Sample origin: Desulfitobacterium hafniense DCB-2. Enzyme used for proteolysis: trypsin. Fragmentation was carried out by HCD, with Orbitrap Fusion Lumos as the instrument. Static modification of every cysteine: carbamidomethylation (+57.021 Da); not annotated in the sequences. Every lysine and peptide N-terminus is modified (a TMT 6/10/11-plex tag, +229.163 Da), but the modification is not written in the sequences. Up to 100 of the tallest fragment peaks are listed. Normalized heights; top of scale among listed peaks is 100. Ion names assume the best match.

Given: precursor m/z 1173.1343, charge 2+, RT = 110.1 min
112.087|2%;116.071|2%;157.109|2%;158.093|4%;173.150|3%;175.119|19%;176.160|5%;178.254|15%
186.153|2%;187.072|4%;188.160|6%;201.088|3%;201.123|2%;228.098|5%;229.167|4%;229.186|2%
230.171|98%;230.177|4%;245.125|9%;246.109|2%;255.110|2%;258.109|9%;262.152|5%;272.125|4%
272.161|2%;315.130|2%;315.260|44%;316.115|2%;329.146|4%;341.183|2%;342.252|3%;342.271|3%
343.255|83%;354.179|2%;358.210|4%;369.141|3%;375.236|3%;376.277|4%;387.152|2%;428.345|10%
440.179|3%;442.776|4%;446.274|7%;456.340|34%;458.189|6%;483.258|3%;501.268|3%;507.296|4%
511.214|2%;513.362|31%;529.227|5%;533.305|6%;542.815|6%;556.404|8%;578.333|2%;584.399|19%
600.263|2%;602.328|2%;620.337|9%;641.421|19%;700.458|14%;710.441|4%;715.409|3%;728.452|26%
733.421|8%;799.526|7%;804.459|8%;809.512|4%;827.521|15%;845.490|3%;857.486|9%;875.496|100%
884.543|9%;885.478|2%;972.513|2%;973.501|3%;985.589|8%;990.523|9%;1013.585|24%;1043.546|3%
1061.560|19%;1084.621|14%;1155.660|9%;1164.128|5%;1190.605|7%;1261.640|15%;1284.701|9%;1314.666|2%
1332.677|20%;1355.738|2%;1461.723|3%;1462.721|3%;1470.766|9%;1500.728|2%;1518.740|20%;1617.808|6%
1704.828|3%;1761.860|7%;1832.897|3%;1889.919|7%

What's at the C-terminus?
Residue: arginine (R).

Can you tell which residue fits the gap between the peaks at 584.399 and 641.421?
The gap amounts to 57.022; the matching residue is glycine (G) at residue mass 57.021.

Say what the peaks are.
* 112.087 = R-NH3 immonium
* 157.109 = y1-H2O+
* 158.093 = y1-NH3+
* 175.119 = y1+
* 187.072 = int GE
* 201.088 = int EA
* 201.123 = int LS
* 228.098 = int SSA-H2O
* 230.171 = tag ion
* 245.125 = y2-NH3+
* 246.109 = int SSA
* 258.109 = int GEA
* 262.152 = y2+
* 272.125 = int EAA
* 272.161 = int ALS
* 315.260 = a1+
* 316.115 = int EAD
* 329.146 = int GEAA
* 343.255 = b1+
* 358.210 = y3-NH3+
* 375.236 = y3+
* 387.152 = int AEAD
* 428.345 = a2+
* 446.274 = y4+
* 456.340 = b2+
* 513.362 = b3+
* 533.305 = y5+
* 556.404 = a4+
* 584.399 = b4+
* 602.328 = y6-H2O+
* 620.337 = y6+
* 641.421 = b5+
* 700.458 = a6+
* 710.441 = b6-H2O+
* 715.409 = y7-H2O+
* 728.452 = b6+
* 733.421 = y7+
* 799.526 = a7+
* 804.459 = y8+
* 809.512 = b7-H2O+
* 827.521 = b7+
* 857.486 = y9-H2O+
* 875.496 = y9+
* 884.543 = b8+
* 972.513 = y10-H2O+
* 973.501 = y10-NH3+
* 985.589 = a9+
* 990.523 = y10+
* 1013.585 = b9+
* 1043.546 = y11-H2O+
* 1061.560 = y11+
* 1084.621 = b10+
* 1155.660 = b11+
* 1164.128 = precursor-H2O++
* 1190.605 = y12+
* 1261.640 = y13+
* 1284.701 = b12+
* 1314.666 = y14-H2O+
* 1332.677 = y14+
* 1355.738 = b13+
* 1461.723 = y15+
* 1462.721 = y15+ iso1
* 1470.766 = b14+
* 1500.728 = y16-H2O+
* 1518.740 = y16+
* 1617.808 = y17+
* 1761.860 = y19+
* 1832.897 = y20+
* 1889.919 = y21+

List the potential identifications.
- LIGAGSVGEAAEADAALSSALSR, 99%

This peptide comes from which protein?
LemA family protein (Dhaf_0874, B8FX51), residues 78 to 100.

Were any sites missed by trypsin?
Zero missed sites.